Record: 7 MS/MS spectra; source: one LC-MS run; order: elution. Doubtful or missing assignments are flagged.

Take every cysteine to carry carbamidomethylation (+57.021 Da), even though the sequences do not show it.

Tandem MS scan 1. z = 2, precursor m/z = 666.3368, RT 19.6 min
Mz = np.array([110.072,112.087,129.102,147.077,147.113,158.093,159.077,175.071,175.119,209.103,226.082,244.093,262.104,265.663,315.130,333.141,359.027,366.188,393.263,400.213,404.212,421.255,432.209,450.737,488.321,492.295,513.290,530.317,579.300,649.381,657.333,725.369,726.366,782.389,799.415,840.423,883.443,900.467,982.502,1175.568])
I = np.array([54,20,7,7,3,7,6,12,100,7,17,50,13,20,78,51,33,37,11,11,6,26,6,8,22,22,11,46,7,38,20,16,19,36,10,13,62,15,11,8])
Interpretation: SSSAVTGPDAQRR
Estimated confidence: 0.99
Precursor mass error: +0.1 ppm
Cleavages seen: 7 of 12
Explained peaks: y1 at 175.119; y4 at 530.317; y7 at 799.415; y7²⁺ at 400.213; y8 at 900.467; y8²⁺ at 450.737; y11²⁺ at 579.300; b2 at 175.071; b3 at 262.104; b4 at 333.141; b5 at 432.209; y1-NH3 at 158.093; y4-NH3 at 513.290; y6-NH3 at 725.369; y7-NH3 at 782.389; y8-NH3 at 883.443; y9-NH3 at 982.502; b3-H2O at 244.093; b4-H2O at 315.130; a2 at 147.077; a5 at 404.212; precursor-H2O²⁺ at 657.333; internal SA at 159.077; imm(R-NH3) at 112.087

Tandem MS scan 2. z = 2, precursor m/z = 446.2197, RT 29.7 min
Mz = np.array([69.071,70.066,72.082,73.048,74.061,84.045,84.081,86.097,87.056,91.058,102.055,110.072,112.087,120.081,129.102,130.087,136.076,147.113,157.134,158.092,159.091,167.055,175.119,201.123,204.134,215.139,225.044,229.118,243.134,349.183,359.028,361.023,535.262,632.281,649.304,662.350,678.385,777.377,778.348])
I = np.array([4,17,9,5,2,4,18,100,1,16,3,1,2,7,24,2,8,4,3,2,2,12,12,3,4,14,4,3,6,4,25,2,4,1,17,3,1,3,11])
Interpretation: IENWSSR
Estimated confidence: 0.99
Precursor mass error: +0.2 ppm
Cleavages seen: 5 of 6
Explained peaks: y1 at 175.119; y3 at 349.183; y4 at 535.262; y5 at 649.304; y6 at 778.348; b2 at 243.134; y1-NH3 at 158.092; y5-NH3 at 632.281; a2 at 215.139; imm(E-H2O) at 84.045; imm(L/I) at 86.097; imm(N) at 87.056; imm(E) at 102.055; imm(R-NH3) at 112.087; imm(W) at 159.091

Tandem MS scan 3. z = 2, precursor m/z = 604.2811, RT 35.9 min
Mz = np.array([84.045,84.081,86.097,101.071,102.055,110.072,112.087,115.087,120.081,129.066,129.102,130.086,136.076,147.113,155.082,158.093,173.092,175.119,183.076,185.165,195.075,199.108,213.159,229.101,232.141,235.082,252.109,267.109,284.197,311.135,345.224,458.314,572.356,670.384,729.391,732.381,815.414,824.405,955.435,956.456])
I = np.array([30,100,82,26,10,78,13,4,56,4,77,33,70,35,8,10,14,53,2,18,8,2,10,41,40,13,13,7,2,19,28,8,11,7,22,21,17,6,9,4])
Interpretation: EAQM[+15.9949]CNILGR
Estimated confidence: 0.99
Precursor mass error: -0.7 ppm
Cleavages seen: 6 of 9
Explained peaks: y1 at 175.119; y2 at 232.141; y3 at 345.224; y4 at 458.314; y5 at 572.356; y6 at 732.381; y1-NH3 at 158.093; b2-H2O at 183.076; b3-H2O at 311.135; a1 at 102.055; a2 at 173.092; internal ILG at 284.197; imm(E-H2O) at 84.045; imm(L/I) at 86.097; imm(Q) at 101.071; imm(R-NH3) at 112.087

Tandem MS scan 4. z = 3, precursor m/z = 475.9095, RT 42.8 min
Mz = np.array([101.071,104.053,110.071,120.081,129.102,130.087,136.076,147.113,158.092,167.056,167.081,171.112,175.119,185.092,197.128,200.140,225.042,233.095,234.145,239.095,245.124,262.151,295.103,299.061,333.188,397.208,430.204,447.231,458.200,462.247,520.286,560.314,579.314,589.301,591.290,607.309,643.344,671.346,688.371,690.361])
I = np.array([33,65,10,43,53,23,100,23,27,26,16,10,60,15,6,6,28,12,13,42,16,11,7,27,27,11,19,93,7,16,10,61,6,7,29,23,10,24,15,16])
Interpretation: KIDYSMQLNASR
Estimated confidence: 0.99
Precursor mass error: -1.1 ppm
Cleavages seen: 7 of 11
Explained peaks: y1 at 175.119; y2 at 262.151; y3 at 333.188; y4 at 447.231; y5 at 560.314; y6 at 688.371; b5 at 607.309; y1-NH3 at 158.092; y2-NH3 at 245.124; y4-NH3 at 430.204; y6-NH3 at 671.346; b5-H2O at 589.301; a5 at 579.314; imm(Q) at 101.071; imm(M) at 104.053; imm(Y) at 136.076

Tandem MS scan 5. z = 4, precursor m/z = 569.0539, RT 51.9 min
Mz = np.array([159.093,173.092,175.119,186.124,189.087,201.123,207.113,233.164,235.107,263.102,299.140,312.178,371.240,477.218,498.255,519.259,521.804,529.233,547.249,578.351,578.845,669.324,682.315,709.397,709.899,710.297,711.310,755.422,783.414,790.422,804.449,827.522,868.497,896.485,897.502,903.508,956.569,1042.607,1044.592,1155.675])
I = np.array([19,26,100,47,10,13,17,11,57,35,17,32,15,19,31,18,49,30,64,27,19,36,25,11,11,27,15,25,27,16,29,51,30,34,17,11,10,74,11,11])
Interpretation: ESGKYYKDFLSQGVRPSALK
Estimated confidence: 0.60
Next best: something unlisted (0.40)
Explained peaks: y8 at 827.522; y10 at 1042.607; y10²⁺ at 521.804; y11 at 1155.675; y11²⁺ at 578.351; y13²⁺ at 709.397; y4-NH3²⁺ at 201.123; b5-H2O at 547.249; b6-NH3 at 711.310; b8-H2O²⁺ at 477.218; a2 at 189.087; y13²⁺+i at 709.899

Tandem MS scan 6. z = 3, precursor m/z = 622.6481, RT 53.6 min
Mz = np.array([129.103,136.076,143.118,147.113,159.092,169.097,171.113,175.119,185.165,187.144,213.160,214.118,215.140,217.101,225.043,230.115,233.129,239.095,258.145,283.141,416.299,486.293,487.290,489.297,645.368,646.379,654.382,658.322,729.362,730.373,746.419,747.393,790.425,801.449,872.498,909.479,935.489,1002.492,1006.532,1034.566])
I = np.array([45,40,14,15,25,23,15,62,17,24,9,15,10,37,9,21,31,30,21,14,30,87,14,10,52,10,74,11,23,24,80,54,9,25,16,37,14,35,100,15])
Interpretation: APTMSAVAMPYTGGDIKR
Estimated confidence: 0.99
Precursor mass error: +2.6 ppm
Cleavages seen: 9 of 17
Explained peaks: y1 at 175.119; y3 at 416.299; y6 at 645.368; y7 at 746.419; y8 at 909.479; y9 at 1006.532; b2 at 169.097; b7 at 658.322; b8 at 729.362; internal SAV at 258.145; imm(Y) at 136.076

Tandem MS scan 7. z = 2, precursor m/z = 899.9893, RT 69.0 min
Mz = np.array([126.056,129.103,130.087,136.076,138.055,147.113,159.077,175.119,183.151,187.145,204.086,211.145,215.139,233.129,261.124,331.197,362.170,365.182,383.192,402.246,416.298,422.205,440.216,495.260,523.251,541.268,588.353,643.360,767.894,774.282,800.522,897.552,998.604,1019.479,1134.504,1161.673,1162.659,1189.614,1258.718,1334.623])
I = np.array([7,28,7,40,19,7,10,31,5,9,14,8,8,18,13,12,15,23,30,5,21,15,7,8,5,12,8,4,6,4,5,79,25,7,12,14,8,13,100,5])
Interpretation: [-17.0265]-QGLTGTPYTPLVGDIKR
Estimated confidence: 0.99
Precursor mass error: +0.9 ppm
Cleavages seen: 9 of 16
Explained peaks: y1 at 175.119; y3 at 416.298; y5 at 588.353; y8 at 897.552; y9 at 998.604; y10 at 1161.673; y11 at 1258.718; b4 at 383.192; b5 at 440.216; b6 at 541.268; b4-H2O at 365.182; b5-H2O at 422.205; b6-H2O at 523.251; internal TG at 159.077; internal PL-CO at 183.151; internal LT-CO at 187.145; internal PL at 211.145; internal LT at 215.139; internal PY-CO at 233.129; internal PY at 261.124; internal TPY at 362.170; imm(Y) at 136.076

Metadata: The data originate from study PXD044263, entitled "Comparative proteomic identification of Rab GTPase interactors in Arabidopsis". Species sampled: Arabidopsis thaliana. The study sought candidate interactors of post-Golgi Rab GTPases in Arabidopsis roots. GFP-tagged RAB-A5c, RAB-A2a and RAB-G3f were pulled down with anti-GFP beads from crosslinked microsomes, with untagged wild-type Col-0 plants as control, about three replicates per line. Interactor lists were ranked by comparing the proteomes. Enzyme used for proteolysis: trypsin. Source instrument: Q Exactive.